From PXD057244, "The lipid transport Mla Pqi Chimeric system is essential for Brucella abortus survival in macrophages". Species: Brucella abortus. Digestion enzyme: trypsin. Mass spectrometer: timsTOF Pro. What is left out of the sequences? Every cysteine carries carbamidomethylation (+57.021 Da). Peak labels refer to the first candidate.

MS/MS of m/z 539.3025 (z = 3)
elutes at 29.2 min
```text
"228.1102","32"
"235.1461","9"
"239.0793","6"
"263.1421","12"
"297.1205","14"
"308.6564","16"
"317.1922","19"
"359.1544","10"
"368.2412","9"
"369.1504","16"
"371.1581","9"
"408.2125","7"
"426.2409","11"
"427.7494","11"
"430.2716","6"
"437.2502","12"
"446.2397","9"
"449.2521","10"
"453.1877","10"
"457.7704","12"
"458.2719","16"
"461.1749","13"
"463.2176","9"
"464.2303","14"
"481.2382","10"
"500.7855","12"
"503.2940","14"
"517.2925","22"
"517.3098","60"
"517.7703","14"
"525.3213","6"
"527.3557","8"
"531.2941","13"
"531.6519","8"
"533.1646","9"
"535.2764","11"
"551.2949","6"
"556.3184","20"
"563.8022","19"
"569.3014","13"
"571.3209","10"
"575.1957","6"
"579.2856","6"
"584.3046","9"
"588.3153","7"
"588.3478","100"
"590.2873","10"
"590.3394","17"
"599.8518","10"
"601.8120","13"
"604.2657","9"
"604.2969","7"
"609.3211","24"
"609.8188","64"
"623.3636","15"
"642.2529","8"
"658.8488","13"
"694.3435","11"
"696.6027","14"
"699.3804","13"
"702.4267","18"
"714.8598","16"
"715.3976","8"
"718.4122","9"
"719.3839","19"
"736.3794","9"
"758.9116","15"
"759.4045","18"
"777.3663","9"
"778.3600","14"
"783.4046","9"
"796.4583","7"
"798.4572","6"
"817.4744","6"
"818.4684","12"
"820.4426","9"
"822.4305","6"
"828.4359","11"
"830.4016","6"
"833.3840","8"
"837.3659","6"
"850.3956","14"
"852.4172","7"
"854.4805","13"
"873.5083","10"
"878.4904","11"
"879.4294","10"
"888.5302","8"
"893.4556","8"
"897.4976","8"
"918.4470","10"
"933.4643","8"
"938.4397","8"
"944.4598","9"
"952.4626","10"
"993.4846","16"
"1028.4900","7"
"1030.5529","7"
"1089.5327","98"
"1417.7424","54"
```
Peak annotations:
317.1922,y3
430.2716,y4
517.3098,y5
588.3478,y6
719.3839,y7
820.4426,y8
1089.5327,y11
609.3211,y12++
658.8488,y13++
1417.7424,y14
758.9116,y15++
527.3557,b5
796.4583,b8
897.4976,b9
449.2521,b9++
571.3209,y6-NH3
918.4470,y9-NH3
371.1581,int. PGDT
First choice: VVTVKPGDTMASLAAR (confidence 99%)
PTMs: none
Chemical formula: C69H122N20O22S
Precursor mass error: +5.8 ppm
Share of listed intensity explained: 33%
Cleavages seen: 11 of 15
Source protein: Hypothetical peptidase (BruAb1_1746, Q57BC0)
Residues: 444-459
Protein's organism: Brucella abortus
Measured neutral mass: 1614.886 Da
Residues the ladder does not order: P6-D8, A14-R16